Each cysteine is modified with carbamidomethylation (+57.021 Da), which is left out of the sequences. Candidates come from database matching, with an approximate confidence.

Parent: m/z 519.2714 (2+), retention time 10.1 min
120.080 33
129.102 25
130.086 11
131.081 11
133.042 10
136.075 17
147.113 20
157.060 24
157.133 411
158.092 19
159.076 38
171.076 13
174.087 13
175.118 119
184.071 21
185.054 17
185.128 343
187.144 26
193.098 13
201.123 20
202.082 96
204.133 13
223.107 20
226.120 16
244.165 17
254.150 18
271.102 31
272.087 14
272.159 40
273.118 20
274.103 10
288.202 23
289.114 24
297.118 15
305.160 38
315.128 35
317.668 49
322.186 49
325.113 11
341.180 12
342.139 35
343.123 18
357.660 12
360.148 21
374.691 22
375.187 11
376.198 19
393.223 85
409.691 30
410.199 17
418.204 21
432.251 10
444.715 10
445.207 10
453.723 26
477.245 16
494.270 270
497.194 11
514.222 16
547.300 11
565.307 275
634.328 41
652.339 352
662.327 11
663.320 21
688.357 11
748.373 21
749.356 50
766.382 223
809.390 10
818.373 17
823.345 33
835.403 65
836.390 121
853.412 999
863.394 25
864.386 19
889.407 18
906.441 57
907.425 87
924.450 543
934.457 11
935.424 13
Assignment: IASNSATAFR (confidence 99%)
Chemical formula: C44H72N14O15
Precursor mass error: -1.8 ppm
Share of listed intensity explained: 87%
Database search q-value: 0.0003
Protein match: Collagen alpha-3(VI) chain (COL6A3, P12111)
Residues: 1789-1798
Precursor neutral mass: 1036.528 Da
Order taken from the database: none
Labelled peaks: 853.412 is y(8), 924.450 is y(9), 157.133 is a(2), 652.339 is y(6), 185.128 is b(2), 565.307 is y(5), 494.270 is y(4), 766.382 is y(7), 836.390 is y(8)-NH3, 175.118 is y(1), 202.082 is internal-SN, 907.425 is y(9)-NH3, 393.223 is y(3), 835.403 is y(8)-H2O, 906.441 is y(9)-H2O, 749.356 is y(7)-NH3, 322.186 is y(2), 317.668 is y(6)-H2O 2+, 634.328 is y(6)-H2O, 272.159 is b(3), 159.076 is internal-AS, 305.160 is y(2)-NH3, 120.080 is immonium F, 271.102 is internal-SNS-H2O, 453.723 is y(9)-H2O 2+, 289.114 is internal-SNS, 374.691 is y(7)-H2O 2+, 418.204 is y(8)-H2O 2+, 184.071 is internal-SN-H2O, 360.148 is internal-ASNS, 748.373 is y(7)-H2O, 273.118 is internal-ASN, 376.198 is y(3)-NH3, 158.092 is y(1)-NH3, 254.150 is b(3)-H2O, 244.165 is a(3), 477.245 is y(4)-NH3, 174.087 is internal-SN-CO, 131.081 is internal-AS-CO, 547.300 is y(5)-H2O

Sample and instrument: Species sampled: Homo sapiens. Sample details: strain: HEp-3; material: xenograft tumor tissue; health: head and neck squamous cell carcinoma; extract: ECM-enriched insoluble fraction (decellularized). The protein sample was treated with trypsin for digestion. Data were collected on LTQ Orbitrap Velos.